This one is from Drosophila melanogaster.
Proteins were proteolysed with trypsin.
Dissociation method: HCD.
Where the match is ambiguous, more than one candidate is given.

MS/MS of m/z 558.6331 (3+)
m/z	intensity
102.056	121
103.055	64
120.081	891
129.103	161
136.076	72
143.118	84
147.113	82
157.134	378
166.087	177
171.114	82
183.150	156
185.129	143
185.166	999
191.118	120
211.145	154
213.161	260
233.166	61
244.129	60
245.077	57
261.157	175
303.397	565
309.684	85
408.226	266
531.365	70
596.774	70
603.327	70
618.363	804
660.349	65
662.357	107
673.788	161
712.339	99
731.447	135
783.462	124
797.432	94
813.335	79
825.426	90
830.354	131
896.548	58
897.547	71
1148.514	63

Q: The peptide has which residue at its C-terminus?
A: That is lysine (K).

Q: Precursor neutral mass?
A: It is 1672.877 Da, since (m/z − 1.00728) × 3 gives that value.

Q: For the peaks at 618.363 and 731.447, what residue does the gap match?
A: gap=113.084; residue=leucine or isoleucine (L/I); residue mass=113.084

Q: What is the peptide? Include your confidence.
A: ALSDEANELLPIFNK 99%

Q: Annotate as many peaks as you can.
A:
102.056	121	imm(E)
103.055	64	?
120.081	891	imm(F)
129.103	161	y1-H2O
136.076	72	?
143.118	84	?
147.113	82	y1
157.134	378	a2
166.087	177	?
171.114	82	?
183.150	156	int LP-CO
185.129	143	b2
185.166	999	?
191.118	120	?
211.145	154	int LP
213.161	260	?
233.166	61	?
244.129	60	y2-NH3
245.077	57	int DE
261.157	175	y2
303.397	565	?
309.684	85	y5++
408.226	266	y3
531.365	70	?
596.774	70	?
603.327	70	?
618.363	804	y5
660.349	65	?
662.357	107	?
673.788	161	?
712.339	99	?
731.447	135	y6
783.462	124	?
797.432	94	?
813.335	79	b8-NH3
825.426	90	?
830.354	131	b8
896.548	58	?
897.547	71	?
1148.514	63	?